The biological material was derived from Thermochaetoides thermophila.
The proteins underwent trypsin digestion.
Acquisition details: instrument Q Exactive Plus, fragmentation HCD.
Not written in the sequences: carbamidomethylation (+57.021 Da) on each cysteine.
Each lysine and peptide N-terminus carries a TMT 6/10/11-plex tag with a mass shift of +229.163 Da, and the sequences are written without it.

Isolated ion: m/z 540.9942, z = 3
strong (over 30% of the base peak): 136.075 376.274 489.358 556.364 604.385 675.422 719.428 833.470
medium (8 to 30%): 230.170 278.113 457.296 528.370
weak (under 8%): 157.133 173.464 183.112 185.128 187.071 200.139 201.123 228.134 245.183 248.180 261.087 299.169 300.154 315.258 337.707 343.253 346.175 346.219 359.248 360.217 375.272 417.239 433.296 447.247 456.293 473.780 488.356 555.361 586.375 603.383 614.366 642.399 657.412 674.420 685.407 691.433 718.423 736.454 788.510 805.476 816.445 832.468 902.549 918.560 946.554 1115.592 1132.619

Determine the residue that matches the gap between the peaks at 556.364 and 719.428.
The distance between the peaks is 163.064, which fits the residue mass of tyrosine (Y), 163.063.

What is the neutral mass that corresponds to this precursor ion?
Multiplying (m/z − 1.00728) by 3 gives a neutral mass of 1619.961 Da.

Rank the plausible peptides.
INVYNLADLK - 99%

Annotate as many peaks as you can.
136.075 -> imm Y, 157.133 -> int LA-CO, 185.128 -> int LA, 187.071 -> int AD, 200.139 -> int NL-CO, 228.134 -> int NL, 230.170 -> intact tag, 245.183 -> y2 2+, 278.113 -> int YN, 299.169 -> int NLA, 300.154 -> int LAD, 315.258 -> a1, 343.253 -> b1, 359.248 -> y1-NH3, 376.274 -> y1, 457.296 -> b2, 489.358 -> y2, 528.370 -> a3, 556.364 -> b3, 586.375 -> y3-H2O, 604.385 -> y3, 657.412 -> y4-H2O, 675.422 -> y4, 691.433 -> a4, 719.428 -> b4, 788.510 -> y5, 805.476 -> a5, 816.445 -> b5-NH3, 833.470 -> b5, 902.549 -> y6, 918.560 -> a6, 946.554 -> b6, 1115.592 -> b8-NH3, 1132.619 -> b8

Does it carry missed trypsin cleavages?
Zero.

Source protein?
Signal peptidase complex subunit 2 (CTHT_0009190, G0S091, Chaetomium thermophilum), residues 8 to 17.

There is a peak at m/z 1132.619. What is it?
Peak m/z 1132.619 -> b8: the first 8 residues (INVYNLAD), charge 1+.